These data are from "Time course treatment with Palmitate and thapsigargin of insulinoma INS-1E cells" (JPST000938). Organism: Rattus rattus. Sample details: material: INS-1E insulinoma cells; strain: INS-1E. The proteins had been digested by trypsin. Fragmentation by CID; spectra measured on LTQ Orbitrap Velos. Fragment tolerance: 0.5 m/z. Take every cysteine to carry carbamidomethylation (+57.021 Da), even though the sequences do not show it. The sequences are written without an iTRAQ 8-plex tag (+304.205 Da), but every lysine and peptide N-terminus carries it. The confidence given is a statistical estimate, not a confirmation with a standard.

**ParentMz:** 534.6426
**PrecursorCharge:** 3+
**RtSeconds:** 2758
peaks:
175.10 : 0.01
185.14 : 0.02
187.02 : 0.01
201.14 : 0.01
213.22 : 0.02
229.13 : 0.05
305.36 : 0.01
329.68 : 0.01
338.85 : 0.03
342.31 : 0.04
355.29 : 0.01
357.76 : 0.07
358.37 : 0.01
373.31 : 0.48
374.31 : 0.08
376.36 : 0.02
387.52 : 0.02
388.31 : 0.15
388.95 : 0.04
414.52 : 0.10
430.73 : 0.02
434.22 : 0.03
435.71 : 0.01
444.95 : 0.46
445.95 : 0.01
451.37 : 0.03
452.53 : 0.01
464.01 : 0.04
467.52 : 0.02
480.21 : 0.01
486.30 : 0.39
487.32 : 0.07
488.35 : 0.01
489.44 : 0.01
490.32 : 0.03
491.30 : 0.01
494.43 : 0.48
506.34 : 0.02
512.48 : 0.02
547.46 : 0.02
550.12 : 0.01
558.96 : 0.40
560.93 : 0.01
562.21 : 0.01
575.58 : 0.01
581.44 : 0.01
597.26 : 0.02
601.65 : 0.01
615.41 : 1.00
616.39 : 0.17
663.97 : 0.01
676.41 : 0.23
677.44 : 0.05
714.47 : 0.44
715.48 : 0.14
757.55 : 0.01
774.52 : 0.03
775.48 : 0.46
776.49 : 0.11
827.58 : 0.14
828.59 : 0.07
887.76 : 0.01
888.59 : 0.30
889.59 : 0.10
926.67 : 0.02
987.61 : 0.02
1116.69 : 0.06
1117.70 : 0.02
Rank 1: ANGEVIVEIPTR (very high)
Mods: only the fixed ones | Molecular formula: C63[13C]7H120N19[15N]O22 | Theoretical neutral mass: 1600.9091 Da | Mass error: -2.0 ppm | Observed mass: 1600.906 Da | Order taken from the database: P10-R12
Matched peaks: 373.31 = y3, 486.30 = y4, 615.41 = y5, 357.76 = y6^2, 827.58 = y7, 414.52 = y7^2, 464.01 = y8^2, 376.36 = b1, 490.32 = b2, 547.46 = b3, 676.41 = b4, 775.48 = b5, 388.31 = b5^2, 888.59 = b6, 444.95 = b6^2, 987.61 = b7, 494.43 = b7^2, 1116.69 = b8, 558.96 = b8^2, 714.47 = y6 or b11^2, 374.31 = y3 iso1, 487.32 = y4 iso1, 491.30 = b2 iso1, 616.39 = y5 iso1, 677.44 = b4 iso1, 776.49 = b5 iso1, 828.59 = y7 iso1, 889.59 = b6 iso1, 1117.70 = b8 iso1